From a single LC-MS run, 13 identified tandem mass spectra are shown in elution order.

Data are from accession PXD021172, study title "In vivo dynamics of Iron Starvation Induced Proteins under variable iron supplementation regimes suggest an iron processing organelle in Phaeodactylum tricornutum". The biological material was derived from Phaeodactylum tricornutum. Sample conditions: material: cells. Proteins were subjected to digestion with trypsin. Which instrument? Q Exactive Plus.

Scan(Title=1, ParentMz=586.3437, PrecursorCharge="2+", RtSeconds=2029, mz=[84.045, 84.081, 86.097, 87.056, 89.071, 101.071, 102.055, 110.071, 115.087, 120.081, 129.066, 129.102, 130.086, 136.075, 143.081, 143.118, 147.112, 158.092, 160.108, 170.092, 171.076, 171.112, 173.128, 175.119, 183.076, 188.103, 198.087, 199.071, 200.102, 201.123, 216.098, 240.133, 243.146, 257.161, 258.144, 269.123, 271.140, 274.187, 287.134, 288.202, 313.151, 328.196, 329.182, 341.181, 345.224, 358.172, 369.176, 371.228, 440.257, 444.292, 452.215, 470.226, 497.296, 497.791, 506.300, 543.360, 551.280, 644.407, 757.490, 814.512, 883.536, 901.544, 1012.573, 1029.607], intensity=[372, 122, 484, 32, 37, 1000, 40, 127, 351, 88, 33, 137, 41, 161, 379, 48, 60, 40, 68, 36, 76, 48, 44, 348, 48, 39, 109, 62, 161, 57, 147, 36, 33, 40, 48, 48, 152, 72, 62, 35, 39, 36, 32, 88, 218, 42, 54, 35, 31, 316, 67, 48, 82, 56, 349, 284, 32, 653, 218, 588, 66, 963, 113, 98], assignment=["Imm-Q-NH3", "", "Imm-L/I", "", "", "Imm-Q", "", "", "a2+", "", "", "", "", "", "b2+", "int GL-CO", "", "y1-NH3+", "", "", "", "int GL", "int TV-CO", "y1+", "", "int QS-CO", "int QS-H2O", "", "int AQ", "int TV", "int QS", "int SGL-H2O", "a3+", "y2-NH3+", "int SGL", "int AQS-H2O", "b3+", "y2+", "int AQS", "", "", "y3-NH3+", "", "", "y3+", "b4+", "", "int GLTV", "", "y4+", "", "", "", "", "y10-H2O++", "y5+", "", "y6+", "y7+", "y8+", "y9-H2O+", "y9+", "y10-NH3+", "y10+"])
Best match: AAQSGLTVVAVR
P(correct): 0.99
Other possibilities: none close

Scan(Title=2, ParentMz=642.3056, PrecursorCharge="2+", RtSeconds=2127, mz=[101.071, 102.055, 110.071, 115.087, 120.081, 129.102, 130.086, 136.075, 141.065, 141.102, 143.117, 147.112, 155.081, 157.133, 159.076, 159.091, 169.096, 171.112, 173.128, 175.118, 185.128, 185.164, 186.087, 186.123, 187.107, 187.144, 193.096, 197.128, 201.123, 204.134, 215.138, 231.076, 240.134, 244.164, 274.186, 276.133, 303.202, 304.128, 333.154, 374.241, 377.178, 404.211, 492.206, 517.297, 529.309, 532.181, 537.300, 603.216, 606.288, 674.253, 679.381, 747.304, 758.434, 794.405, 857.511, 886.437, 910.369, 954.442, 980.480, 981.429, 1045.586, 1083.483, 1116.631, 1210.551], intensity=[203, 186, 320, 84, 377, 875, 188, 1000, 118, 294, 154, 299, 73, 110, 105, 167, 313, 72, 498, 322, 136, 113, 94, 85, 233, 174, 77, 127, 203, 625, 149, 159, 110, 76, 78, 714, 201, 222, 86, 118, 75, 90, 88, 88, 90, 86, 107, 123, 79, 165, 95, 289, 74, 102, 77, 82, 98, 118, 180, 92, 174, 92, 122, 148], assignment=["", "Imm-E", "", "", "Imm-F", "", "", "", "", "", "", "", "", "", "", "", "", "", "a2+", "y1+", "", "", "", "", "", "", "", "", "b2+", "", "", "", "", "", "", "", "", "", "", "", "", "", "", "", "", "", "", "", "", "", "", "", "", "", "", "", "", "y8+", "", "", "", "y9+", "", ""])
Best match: SLESFNC[Carbamidomethyl]VATR
P(correct): 0.90
Other possibilities: none close
Looks chimeric with: APASTVQILGAEK/2 at m/z 642.86, with 147.112 is y1+, 169.096 is b2+, 240.134 is b3+, 404.211 is y4+, 517.297 is y5+, 857.511 is y8+, 1045.586 is y10+, 1116.631 is y11+

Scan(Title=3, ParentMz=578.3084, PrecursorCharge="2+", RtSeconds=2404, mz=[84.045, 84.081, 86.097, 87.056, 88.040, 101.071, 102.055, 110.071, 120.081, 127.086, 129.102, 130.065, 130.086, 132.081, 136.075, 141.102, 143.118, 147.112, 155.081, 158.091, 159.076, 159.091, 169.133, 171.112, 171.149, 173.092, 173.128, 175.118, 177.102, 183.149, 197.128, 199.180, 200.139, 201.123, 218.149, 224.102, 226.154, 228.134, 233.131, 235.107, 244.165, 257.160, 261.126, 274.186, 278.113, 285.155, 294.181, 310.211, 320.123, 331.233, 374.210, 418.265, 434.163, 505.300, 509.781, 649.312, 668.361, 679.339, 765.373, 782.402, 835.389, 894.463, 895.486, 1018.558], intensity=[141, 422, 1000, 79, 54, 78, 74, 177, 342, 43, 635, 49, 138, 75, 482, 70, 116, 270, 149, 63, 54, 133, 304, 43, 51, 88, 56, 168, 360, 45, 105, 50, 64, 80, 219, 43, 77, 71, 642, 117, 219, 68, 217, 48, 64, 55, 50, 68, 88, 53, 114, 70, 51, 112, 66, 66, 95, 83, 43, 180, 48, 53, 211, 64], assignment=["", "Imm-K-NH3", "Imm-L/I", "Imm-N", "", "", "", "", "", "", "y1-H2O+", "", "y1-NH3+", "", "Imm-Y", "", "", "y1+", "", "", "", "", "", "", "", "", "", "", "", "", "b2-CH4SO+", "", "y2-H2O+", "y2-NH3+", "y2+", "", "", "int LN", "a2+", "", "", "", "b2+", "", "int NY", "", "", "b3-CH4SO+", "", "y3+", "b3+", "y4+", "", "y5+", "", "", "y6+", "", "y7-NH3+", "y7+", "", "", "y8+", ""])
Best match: M[Oxidation]LLNYSSIAK
P(correct): 0.99
Other possibilities: none close

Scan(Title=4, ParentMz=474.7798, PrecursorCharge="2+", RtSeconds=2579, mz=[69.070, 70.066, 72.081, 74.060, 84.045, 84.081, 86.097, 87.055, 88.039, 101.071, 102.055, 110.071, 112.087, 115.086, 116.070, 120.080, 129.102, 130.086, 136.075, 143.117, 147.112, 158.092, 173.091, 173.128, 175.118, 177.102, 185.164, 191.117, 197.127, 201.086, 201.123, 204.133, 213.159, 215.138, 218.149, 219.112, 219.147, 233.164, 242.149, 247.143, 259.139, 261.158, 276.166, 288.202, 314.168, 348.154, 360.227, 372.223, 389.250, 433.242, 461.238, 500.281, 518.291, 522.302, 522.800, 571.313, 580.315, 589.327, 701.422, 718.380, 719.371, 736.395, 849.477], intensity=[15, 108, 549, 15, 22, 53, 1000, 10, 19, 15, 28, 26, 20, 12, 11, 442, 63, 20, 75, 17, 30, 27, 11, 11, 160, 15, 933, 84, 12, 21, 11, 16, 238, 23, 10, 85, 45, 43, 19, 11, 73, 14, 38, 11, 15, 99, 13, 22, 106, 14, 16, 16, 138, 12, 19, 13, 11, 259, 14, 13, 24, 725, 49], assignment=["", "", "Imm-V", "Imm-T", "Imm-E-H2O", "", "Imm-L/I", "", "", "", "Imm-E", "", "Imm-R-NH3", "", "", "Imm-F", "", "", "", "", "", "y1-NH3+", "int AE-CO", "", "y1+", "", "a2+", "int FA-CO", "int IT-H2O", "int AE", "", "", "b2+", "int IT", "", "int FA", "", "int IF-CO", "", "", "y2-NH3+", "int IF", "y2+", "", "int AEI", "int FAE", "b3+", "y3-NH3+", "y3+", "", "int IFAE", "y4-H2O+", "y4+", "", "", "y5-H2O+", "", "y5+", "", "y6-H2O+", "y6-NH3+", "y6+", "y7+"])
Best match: VIFAEITR
P(correct): 0.99
Other possibilities: none close

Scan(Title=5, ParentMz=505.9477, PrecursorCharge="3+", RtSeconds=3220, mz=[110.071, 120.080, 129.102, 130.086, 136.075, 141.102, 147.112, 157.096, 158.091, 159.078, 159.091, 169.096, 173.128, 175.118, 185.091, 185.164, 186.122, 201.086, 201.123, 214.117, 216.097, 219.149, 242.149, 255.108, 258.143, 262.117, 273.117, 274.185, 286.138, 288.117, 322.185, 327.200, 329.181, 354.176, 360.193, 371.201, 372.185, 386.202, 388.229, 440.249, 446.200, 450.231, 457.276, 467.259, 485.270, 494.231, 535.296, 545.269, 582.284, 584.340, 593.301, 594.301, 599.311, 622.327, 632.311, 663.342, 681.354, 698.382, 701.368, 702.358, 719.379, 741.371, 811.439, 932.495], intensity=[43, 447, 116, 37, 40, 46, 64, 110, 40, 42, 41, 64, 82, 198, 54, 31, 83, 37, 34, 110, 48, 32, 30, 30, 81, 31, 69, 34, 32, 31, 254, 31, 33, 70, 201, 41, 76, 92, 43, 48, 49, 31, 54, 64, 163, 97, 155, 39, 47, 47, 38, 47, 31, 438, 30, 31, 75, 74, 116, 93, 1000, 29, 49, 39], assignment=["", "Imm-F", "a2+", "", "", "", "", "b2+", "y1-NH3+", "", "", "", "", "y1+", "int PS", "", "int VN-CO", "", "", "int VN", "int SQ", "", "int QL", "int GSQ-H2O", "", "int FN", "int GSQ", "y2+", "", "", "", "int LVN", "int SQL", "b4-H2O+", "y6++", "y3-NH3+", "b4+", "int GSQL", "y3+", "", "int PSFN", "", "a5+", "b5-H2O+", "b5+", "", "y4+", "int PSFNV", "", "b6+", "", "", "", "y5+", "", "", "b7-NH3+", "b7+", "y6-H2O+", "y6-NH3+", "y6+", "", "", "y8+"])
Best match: VGSQLVNVPSFNVR
P(correct): 0.99
Other possibilities: none close

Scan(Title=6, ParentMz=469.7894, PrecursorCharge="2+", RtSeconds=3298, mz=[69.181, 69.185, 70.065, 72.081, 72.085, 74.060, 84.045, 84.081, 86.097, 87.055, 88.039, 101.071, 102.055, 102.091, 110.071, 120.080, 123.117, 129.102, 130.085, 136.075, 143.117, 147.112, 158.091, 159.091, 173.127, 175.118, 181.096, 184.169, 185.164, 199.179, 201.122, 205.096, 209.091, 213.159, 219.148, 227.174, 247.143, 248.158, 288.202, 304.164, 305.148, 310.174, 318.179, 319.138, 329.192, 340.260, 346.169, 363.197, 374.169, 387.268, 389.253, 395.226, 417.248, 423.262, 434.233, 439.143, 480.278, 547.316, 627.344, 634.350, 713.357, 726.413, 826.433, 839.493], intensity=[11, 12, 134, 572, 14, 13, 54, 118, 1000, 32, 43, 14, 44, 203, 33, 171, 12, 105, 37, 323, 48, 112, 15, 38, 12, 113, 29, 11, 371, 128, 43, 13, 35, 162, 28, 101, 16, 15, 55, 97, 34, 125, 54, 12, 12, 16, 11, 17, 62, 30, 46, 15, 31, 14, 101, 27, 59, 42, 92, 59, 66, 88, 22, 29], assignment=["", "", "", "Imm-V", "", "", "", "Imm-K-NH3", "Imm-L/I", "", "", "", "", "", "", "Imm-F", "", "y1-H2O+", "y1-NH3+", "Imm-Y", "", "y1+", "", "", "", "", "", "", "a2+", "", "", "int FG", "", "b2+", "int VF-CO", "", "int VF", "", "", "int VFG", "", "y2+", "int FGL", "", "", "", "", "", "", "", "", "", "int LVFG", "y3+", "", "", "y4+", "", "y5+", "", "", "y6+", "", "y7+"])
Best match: VLVFGLYK
P(correct): 0.99
Other possibilities: none close

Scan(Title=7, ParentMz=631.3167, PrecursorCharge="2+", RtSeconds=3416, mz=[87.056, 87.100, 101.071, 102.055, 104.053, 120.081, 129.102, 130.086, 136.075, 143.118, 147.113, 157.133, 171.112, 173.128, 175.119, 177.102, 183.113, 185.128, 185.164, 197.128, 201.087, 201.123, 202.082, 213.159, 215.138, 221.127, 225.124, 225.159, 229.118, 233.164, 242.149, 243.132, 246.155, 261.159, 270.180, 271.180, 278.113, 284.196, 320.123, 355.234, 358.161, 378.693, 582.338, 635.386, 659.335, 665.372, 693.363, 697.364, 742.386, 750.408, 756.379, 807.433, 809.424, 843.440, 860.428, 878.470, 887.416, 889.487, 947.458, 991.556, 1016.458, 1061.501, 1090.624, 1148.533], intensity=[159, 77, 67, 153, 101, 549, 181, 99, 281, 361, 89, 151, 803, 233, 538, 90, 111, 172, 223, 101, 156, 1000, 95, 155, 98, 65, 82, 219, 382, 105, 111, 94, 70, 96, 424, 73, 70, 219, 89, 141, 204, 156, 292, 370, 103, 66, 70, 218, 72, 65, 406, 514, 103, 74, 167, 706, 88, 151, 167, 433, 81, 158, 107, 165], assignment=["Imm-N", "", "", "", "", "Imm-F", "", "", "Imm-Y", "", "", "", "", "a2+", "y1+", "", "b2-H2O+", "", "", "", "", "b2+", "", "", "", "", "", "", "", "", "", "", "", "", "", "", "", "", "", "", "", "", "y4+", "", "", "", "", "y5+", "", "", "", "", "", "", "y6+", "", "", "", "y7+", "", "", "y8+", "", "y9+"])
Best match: LSNSYDFFIR
P(correct): 0.99
Other possibilities: none close
Looks chimeric with: VAVLAGDYLLAR/2 at m/z 630.87, with 171.112 is b2+, 246.155 is y2+, 270.180 is b3+, 635.386 is y5+, 750.408 is y6+, 807.433 is y7+, 878.470 is y8+, 991.556 is y9+, 1090.624 is y10+

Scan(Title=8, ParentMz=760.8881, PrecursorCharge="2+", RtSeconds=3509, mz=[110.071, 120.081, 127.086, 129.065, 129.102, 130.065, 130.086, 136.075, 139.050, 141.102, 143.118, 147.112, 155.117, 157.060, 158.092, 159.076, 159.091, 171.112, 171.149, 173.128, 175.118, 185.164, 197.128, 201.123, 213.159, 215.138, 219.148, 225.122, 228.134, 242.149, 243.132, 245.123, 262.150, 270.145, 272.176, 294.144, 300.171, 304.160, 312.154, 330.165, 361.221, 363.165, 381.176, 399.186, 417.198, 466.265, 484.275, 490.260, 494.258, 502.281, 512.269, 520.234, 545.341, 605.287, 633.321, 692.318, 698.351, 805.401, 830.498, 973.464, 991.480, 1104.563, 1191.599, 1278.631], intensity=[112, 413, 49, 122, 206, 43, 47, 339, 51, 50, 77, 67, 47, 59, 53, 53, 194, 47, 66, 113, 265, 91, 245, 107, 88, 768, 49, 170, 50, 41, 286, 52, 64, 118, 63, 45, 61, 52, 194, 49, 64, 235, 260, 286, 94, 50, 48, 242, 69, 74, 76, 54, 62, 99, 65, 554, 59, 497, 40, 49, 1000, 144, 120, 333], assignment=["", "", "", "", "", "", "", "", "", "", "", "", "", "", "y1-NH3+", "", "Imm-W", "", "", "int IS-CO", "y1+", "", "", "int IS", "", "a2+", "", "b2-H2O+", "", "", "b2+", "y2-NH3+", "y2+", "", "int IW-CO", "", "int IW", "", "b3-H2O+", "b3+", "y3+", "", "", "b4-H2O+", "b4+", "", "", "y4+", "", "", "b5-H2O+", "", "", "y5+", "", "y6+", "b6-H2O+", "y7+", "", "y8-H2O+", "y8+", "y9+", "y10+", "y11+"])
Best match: EISSIWLSDEVSR
P(correct): 0.90
Other possibilities: none close

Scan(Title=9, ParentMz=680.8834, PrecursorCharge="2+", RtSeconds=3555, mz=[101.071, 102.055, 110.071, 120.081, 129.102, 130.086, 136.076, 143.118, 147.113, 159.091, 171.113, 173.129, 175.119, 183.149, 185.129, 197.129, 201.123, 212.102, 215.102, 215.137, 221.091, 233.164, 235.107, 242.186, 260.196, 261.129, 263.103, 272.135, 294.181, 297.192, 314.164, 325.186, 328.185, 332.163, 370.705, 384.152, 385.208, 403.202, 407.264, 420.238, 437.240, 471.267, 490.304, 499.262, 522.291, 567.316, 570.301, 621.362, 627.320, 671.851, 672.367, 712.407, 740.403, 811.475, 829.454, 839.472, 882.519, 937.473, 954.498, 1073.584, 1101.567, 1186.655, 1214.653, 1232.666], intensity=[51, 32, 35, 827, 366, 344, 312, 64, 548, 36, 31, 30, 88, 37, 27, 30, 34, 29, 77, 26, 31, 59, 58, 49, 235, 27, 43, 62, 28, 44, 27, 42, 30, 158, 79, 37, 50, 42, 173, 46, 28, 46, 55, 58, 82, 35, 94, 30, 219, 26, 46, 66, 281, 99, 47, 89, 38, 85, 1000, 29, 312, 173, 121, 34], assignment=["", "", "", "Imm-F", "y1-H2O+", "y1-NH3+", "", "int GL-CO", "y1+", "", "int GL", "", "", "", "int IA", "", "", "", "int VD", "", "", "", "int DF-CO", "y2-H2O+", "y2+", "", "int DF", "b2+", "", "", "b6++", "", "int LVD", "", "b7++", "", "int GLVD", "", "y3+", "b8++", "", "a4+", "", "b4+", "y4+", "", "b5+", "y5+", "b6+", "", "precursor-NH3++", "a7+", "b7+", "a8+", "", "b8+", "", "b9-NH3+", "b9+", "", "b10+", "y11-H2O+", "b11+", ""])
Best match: RDNIAGLVDFLK
P(correct): 0.99
Other possibilities: none close

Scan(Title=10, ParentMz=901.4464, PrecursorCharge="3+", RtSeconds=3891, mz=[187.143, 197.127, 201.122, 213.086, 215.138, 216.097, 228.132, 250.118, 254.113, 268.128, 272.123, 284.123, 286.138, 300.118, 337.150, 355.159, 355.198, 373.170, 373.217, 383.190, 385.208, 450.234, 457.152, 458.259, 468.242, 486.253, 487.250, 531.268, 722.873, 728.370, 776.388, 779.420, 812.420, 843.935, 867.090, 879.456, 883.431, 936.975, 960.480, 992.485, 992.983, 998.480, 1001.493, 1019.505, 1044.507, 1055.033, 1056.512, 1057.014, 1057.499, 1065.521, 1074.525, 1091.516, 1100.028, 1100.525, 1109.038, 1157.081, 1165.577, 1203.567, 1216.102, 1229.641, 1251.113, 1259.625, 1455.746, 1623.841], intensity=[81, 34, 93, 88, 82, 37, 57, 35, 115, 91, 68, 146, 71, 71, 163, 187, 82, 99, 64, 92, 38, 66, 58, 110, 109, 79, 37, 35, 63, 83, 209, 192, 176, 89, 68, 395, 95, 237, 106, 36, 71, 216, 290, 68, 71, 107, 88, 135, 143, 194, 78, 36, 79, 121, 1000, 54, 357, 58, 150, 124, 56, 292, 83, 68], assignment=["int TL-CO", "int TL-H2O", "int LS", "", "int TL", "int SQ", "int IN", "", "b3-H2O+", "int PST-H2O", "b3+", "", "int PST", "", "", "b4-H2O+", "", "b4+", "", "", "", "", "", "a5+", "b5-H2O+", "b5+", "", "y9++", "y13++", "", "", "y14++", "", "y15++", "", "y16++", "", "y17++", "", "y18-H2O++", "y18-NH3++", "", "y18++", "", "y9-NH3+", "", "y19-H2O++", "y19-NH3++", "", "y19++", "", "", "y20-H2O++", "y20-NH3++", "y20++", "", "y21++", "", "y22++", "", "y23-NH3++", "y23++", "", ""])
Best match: SPSTLSQEDAELQAAINASLEESRR
P(correct): 0.99
Other possibilities: none close

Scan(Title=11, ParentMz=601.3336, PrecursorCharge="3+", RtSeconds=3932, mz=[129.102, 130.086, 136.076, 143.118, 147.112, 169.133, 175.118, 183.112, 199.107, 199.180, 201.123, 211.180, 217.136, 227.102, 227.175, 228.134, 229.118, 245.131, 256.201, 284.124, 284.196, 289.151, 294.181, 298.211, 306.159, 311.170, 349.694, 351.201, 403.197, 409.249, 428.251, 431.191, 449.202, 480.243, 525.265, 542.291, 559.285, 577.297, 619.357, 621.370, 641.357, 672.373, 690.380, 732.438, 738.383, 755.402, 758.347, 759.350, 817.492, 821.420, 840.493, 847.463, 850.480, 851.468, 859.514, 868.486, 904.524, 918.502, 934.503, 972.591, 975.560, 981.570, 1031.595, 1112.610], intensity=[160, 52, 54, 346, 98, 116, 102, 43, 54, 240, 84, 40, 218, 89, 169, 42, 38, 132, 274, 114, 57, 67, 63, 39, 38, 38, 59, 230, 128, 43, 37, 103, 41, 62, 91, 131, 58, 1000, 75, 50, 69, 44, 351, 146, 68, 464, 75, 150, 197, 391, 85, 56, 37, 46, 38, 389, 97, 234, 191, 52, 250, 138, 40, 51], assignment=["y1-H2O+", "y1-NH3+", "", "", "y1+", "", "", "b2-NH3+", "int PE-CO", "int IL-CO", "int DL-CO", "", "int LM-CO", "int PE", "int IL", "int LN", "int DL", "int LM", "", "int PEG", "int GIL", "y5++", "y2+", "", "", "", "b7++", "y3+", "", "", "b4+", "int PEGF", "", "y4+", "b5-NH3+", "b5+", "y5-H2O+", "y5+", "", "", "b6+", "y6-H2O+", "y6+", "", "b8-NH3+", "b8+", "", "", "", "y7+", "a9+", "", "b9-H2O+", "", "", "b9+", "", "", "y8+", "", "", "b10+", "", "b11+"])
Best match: KADLNVGGILMLPEGFK
P(correct): 0.99
Other possibilities: none close

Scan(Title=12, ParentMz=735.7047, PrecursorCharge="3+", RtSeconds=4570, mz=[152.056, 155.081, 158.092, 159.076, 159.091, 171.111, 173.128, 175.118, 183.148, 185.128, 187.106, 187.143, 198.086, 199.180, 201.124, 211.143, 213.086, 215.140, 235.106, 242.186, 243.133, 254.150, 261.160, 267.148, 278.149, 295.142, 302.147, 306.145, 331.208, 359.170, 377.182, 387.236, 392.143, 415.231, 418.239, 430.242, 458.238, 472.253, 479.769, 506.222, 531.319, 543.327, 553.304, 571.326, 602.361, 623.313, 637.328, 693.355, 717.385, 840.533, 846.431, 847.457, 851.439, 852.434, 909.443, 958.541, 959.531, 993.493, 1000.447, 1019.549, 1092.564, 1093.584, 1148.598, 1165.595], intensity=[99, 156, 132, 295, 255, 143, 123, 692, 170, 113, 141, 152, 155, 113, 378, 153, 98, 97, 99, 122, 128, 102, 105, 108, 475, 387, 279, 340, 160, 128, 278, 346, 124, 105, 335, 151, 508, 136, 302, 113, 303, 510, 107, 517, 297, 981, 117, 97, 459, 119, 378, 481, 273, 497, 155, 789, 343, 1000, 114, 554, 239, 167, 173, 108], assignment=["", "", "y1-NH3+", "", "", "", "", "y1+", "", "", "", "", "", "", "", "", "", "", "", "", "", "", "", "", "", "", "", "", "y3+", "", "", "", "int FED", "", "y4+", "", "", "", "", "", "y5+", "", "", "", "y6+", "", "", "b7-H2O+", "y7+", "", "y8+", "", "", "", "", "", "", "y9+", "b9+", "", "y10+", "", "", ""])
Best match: QLGVDPTEC[Carbamidomethyl]LVFEDALSGVR
P(correct): 0.90
Other possibilities: none close

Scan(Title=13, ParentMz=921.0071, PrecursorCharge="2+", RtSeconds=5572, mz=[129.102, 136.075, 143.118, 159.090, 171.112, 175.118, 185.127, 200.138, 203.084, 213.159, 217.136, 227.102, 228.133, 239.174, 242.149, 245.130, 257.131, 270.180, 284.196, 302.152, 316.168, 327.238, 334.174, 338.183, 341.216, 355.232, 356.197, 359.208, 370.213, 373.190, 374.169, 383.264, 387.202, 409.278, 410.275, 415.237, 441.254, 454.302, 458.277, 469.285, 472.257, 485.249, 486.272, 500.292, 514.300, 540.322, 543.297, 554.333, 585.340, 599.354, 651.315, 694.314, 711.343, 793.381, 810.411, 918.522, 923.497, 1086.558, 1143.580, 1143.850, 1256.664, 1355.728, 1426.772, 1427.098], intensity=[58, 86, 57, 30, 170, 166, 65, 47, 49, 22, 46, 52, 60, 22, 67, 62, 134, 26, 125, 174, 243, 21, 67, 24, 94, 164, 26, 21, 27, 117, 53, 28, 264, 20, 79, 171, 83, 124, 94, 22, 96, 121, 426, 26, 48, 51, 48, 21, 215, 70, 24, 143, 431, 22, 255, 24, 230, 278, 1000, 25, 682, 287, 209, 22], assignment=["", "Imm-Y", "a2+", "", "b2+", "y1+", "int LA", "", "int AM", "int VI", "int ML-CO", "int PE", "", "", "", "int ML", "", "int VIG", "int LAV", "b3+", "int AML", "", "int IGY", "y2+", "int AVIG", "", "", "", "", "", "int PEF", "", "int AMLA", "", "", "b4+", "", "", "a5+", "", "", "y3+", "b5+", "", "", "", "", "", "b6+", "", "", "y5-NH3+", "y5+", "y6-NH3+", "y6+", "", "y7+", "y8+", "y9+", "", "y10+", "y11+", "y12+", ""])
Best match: VAMLAVIGYIVPEFYR
P(correct): 0.99
Other possibilities: none close